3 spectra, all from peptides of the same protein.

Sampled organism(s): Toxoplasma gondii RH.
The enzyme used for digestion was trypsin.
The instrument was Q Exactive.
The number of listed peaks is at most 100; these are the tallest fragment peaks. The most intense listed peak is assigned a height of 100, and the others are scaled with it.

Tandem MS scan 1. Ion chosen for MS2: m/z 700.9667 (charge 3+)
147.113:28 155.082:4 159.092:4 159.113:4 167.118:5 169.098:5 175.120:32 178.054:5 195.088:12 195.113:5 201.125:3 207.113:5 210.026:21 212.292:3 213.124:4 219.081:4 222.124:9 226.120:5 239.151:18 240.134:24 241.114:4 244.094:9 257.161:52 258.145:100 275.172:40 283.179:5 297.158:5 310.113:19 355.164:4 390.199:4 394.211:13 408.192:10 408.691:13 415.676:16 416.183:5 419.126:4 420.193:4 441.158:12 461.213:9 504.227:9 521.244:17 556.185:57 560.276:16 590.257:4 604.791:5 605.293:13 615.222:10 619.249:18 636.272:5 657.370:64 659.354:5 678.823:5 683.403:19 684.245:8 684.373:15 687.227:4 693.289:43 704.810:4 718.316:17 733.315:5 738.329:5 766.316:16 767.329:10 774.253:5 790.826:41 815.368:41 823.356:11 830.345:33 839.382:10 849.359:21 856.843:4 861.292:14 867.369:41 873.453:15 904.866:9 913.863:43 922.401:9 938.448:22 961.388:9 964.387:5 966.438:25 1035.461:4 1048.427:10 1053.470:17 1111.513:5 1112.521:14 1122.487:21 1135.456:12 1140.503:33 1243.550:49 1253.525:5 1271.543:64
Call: MSERDFTVSSMHGDMDQK 99%
Peak identities:
147.11 y(1)
195.09 HG internal
201.13 TV internal
219.08 b(2)
244.09 DQ internal
257.16 y(2)-H2O
258.15 y(2)-NH3
275.17 y(2)
310.11 HGD internal
390.20 y(3)
415.68 y(7)^2
419.13 GDMD internal
441.16 MHGD internal
504.23 b(4)
521.24 y(4)
619.25 b(5)
636.27 y(5)
693.29 y(6)
704.81 b(12)^2
733.32 b(13)^2
738.33 a(6)
766.32 b(6)
790.83 b(14)^2
830.35 y(7)
849.36 b(7)-H2O
867.37 b(7)
904.87 b(16)-H2O^2
913.86 b(16)^2
938.45 a(8)
961.39 y(8)
966.44 b(8)
1035.46 b(9)-H2O
1048.43 y(9)
1053.47 b(9)
1122.49 b(10)-H2O
1135.46 y(10)
1140.50 b(10)
1243.55 a(11)
1253.53 b(11)-H2O
1271.54 b(11)

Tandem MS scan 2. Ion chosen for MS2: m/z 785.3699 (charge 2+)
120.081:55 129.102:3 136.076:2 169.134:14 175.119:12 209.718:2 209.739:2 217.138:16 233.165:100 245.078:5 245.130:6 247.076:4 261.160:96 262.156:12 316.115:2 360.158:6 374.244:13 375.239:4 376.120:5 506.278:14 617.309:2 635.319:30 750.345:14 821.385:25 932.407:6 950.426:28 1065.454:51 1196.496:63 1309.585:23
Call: LFIMDEADEMLSR 99%
Peak identities:
120.08 imm F
175.12 y(1)
217.14 IM-CO internal
233.17 a(2)
245.08 DE internal
245.13 IM internal
247.08 MD internal
261.16 b(2)
316.12 DEA internal
360.16 IMD internal
374.24 b(3)
375.24 y(3)
376.12 MDE internal
506.28 y(4)
617.31 y(5)-H2O
635.32 y(5)
750.35 y(6)
821.39 y(7)
932.41 y(8)-H2O
950.43 y(8)
1065.45 y(9)
1196.50 y(10)
1309.59 y(11)

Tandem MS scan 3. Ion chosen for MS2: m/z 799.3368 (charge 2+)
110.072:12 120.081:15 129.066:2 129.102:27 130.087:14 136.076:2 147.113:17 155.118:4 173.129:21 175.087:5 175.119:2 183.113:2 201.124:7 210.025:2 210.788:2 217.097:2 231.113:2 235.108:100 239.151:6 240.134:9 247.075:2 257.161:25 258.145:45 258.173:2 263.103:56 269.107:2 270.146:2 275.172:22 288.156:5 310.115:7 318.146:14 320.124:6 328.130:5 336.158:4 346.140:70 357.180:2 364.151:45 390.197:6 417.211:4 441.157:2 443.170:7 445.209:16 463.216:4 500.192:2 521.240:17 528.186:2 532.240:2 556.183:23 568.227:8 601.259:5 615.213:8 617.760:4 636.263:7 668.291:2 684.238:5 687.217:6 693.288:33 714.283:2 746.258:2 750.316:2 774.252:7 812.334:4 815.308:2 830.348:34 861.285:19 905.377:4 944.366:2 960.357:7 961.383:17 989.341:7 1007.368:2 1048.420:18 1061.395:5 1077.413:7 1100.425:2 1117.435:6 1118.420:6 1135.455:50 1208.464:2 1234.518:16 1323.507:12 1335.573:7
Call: DFTVSSMHGDMDQK 99%
Peak identities:
110.07 imm H
120.08 imm F
129.10 y(1)-H2O
130.09 y(1)-NH3
147.11 y(1)
173.13 TV-CO internal
183.11 TV-H2O internal
201.12 TV internal
235.11 a(2)
247.08 DM internal
257.16 y(2)-H2O
258.15 y(2)-NH3
263.10 b(2)
269.11 MH internal
270.15 TVS-H2O internal
275.17 y(2)
288.16 TVS internal
310.12 HGD internal
336.16 a(3)
346.14 b(3)-H2O
364.15 b(3)
390.20 y(3)
441.16 MHGD internal
443.17 SSMH internal
445.21 b(4)-H2O
463.22 b(4)
521.24 y(4)
532.24 b(5)-H2O
568.23 y(10)^2
617.76 y(11)^2
636.26 y(5)
668.29 y(12)^2
693.29 y(6)
750.32 b(7)-H2O
812.33 y(7)-H2O
830.35 y(7)
905.38 b(8)
944.37 y(8)-NH3
961.38 y(8)
1048.42 y(9)
1077.41 b(10)
1117.44 y(10)-H2O
1118.42 y(10)-NH3
1135.46 y(10)
1208.46 b(11)
1234.52 y(11)
1323.51 b(12)
1335.57 y(12)

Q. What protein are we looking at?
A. RNA helicase (BN1205_001330, A0A0F7VFL4).

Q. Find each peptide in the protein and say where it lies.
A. LFIMDEADEMLSR (184-196), MSERDFTVSSMHGDMDQK (298-315), DFTVSSMHGDMDQK (302-315).

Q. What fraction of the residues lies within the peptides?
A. 8% (31 of 412 residues).